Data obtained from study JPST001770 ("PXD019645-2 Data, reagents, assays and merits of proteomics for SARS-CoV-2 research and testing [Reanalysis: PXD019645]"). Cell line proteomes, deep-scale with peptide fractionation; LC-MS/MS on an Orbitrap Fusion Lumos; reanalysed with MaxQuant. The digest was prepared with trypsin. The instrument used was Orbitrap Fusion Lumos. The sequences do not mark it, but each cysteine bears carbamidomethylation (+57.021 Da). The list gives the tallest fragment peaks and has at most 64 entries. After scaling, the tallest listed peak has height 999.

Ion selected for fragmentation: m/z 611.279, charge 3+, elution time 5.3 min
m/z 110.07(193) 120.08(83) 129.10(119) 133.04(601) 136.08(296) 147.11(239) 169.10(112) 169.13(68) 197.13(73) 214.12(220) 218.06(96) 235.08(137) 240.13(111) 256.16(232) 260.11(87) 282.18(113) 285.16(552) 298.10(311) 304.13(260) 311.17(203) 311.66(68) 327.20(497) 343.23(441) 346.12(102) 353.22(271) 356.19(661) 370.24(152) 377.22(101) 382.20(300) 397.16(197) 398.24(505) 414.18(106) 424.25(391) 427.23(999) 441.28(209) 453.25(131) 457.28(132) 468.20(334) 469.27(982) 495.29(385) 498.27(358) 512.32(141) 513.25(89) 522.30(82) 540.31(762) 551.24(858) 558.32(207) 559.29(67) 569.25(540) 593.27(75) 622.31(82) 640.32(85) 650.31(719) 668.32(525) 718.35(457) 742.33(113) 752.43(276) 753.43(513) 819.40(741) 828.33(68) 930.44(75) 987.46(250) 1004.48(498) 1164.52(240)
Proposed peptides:
1. HCVATVCGQTCTNPVK, very strong
Modifications: only the fixed ones
Backbone bonds with an ion: 12 of 15
Observed mass: 1830.815 Da
Order not shown by the fragments: H1-C2, G8-Q9, P14-V15
Fragment assignments: y1 at 147.11, y3 at 343.23, y4 at 457.28, y5 at 558.32, y6 at 718.35, y7 at 819.40, y9 at 1004.48, y10 at 1164.52, b2 at 298.10, b3 at 397.16, b4 at 468.20, b5 at 569.25, b6 at 668.32, y1-H2O at 129.10, y5-H2O at 540.31, y8-NH3 at 930.44, y9-NH3 at 987.46, b5-H2O at 551.24, b6-H2O at 650.31, a6 at 640.32, PV-CO internal at 169.13, PV internal at 197.13, CG internal at 218.06, CV internal at 260.11, NPV internal at 311.17, CGQ internal at 346.12, imm(H) at 110.07, imm(C(cam)) at 133.04